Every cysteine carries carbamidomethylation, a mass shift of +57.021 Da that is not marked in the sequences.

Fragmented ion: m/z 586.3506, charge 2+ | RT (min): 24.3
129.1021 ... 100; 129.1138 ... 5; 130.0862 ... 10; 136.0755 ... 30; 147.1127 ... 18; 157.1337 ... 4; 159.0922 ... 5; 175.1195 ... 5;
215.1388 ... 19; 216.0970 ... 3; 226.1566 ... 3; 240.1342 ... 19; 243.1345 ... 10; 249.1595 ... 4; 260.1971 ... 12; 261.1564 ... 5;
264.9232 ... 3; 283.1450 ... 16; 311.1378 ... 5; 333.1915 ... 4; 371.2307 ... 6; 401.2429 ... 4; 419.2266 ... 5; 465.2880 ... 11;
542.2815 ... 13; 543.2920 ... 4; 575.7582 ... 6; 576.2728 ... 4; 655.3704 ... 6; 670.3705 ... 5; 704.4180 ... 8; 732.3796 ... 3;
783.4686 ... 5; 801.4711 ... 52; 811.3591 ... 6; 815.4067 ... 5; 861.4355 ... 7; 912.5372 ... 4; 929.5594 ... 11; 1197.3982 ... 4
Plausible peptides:
  LEKPTTLELK 99%
Modifications: none; Theoretical neutral mass: 1170.6860 Da; Intensity explained: 66%; Cleavages seen: 7 of 9
Peak annotations:
- y1+, 147.11
- y2+, 260.20
- y6+, 704.42
- y7+, 801.47
- y7++, 401.24
- y8+, 929.56
- y8++, 465.29
- b2+, 243.13
- b3+, 371.23
- b6+, 670.37
- b7+, 783.47
- y1-H2O+, 129.10
- y1-NH3+, 130.09
- y8-NH3+, 912.54
- a2+, 215.14
- PTTLE internal, 542.28
- PTTLEL internal, 655.37

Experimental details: Sample details: organism: Plasmodium falciparum. Digested with trypsin. Peptide fragmentation: HCD.